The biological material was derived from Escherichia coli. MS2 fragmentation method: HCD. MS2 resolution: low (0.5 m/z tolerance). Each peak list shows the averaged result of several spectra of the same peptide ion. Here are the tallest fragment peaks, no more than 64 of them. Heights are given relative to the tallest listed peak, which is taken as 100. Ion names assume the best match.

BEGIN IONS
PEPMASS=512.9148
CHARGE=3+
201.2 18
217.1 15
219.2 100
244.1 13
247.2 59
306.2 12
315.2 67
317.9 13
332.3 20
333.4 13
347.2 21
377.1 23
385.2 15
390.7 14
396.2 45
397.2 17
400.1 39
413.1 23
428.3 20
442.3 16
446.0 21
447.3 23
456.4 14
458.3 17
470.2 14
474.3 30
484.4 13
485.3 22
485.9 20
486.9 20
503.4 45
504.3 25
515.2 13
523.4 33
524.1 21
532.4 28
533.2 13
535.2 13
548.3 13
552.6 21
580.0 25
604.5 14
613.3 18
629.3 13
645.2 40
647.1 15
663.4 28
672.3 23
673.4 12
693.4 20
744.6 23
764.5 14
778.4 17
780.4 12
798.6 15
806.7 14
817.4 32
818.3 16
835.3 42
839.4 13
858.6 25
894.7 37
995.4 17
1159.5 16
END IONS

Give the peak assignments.
503.4 y5, 663.4 y6 +C[Carbamidomethyl], 778.4 y7 +D, 835.3 y8 +G, 532.4 y10^2 +PM, 247.2 b2 +FV, 474.3 b5 +IGG, 315.2 y3-H2O, 428.3 y4-H2O, 485.3 y5-H2O, 523.4 y10-H2O^2, 1159.5 y12-H2O, 219.2 a2, 332.3 a3 or y6^2

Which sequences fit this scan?
FVIGGPMGDC[Carbamidomethyl]GLTGR
Match confidence: 99%